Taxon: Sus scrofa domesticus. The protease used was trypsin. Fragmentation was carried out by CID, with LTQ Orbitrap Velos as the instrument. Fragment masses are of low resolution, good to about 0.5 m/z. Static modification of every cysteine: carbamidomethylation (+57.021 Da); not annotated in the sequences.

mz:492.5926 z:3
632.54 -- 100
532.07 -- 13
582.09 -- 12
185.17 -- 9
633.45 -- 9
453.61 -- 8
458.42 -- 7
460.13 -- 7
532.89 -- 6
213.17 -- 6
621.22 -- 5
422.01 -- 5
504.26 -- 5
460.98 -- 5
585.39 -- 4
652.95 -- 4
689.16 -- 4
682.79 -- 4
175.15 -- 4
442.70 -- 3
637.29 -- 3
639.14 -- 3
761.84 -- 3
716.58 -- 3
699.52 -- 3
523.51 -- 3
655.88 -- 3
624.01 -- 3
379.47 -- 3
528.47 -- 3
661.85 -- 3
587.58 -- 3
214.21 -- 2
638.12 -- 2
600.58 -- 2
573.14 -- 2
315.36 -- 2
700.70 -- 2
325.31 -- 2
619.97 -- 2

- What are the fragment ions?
  175.15 y1; 504.26 y5; 532.07 y10++; 582.09 y11++; 632.54 y12++; 213.17 b2; 528.47 b5; 585.39 b6; 699.52 b7; 185.17 a2

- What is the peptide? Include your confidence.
  VITVDGNICSGKGR (almost certain)

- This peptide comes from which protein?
  NADH dehydrogenase [ubiquinone] 1 alpha subcomplex subunit 10, mitochondrial (NDUFA10, A0A8D2BUJ8), residues 61 to 74; number of other genes with the same peptide: 10.

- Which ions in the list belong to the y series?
  y1, y5, y10, y11 and y12.

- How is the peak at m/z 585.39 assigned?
  m/z 585.39: b6, the first 6 residues (VITVDG), charge 1+.